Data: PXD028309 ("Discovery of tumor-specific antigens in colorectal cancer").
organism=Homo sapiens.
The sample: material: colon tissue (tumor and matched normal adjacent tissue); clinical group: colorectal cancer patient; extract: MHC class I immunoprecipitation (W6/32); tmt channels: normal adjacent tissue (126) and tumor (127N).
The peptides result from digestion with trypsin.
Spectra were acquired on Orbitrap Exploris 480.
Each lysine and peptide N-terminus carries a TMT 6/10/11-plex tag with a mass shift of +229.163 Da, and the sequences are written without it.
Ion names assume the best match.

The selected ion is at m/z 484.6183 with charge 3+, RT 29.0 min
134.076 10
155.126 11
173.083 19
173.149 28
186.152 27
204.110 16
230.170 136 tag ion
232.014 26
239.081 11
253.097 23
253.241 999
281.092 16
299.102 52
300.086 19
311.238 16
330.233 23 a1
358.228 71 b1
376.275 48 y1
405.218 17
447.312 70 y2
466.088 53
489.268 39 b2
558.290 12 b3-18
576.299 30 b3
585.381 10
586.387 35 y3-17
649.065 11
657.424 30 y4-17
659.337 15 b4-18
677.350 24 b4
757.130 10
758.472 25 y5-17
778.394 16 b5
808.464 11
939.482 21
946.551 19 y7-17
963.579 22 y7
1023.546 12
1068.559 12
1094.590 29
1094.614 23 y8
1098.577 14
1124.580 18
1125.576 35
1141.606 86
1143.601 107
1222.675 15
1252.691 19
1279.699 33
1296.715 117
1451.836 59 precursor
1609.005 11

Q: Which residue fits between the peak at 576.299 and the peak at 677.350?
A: The spacing of 101.051 matches threonine (T), whose residue mass is 101.048.

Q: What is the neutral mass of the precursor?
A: Using (m/z − 1.00728) × 3, the mass is 1450.833 Da.

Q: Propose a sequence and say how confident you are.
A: QMSTTARAK
Confidence: 99%
Other candidates: nothing close

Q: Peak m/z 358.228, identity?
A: m/z 358.228, ion b1, the first residue (Q), charge 1+.

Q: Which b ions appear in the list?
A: b1, b2, b3, b4 and b5.

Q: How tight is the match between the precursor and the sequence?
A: Error -0.1 ppm vs. calculated m/z 484.6183.